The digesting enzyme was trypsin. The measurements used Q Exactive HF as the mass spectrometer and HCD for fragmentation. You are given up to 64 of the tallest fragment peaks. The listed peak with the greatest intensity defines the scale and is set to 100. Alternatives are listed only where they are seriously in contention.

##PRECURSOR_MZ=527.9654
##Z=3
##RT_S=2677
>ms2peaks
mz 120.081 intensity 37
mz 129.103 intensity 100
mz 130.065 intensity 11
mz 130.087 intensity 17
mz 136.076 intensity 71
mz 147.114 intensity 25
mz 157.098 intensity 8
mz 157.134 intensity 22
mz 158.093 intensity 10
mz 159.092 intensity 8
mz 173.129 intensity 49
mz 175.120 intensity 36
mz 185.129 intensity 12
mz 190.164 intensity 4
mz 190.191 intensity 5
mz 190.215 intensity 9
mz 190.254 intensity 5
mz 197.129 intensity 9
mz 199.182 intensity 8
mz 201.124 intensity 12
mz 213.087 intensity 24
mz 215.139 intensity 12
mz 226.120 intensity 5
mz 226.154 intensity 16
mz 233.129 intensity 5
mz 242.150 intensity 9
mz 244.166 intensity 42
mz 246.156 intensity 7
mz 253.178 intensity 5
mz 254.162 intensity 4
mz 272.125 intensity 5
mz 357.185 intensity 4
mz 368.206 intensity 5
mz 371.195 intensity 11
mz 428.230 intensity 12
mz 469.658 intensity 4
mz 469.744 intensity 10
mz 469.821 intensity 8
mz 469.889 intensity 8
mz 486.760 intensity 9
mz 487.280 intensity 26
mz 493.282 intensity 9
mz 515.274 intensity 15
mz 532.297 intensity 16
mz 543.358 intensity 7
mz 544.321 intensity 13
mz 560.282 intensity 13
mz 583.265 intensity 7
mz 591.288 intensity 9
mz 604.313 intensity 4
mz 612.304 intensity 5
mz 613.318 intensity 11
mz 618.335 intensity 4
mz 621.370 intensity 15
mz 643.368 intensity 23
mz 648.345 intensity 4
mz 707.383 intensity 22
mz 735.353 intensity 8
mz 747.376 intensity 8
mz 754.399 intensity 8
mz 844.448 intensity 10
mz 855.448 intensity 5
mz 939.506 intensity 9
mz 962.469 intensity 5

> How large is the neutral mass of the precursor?
1580.874 Da, calculated as (m/z − 1.00728) × 3.

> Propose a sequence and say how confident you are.
RPNFKPDIQEIPK
Assignment confidence: 0.99
Alternatives: none close

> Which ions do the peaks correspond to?
immonium F at 120.081, y1-H2O at 129.103, y1-NH3 at 130.087, y1 at 147.114, y2-H2O at 226.154, y2 at 244.166, b2 at 254.162, b3 at 368.206, int(IQE) at 371.195, b7 2+ at 428.230, a4 at 487.280, b4 at 515.274, b10-H2O 2+ at 604.313, b10 2+ at 613.318, b5 at 643.368, b7 at 855.448

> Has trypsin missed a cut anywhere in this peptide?
No missed cleavages.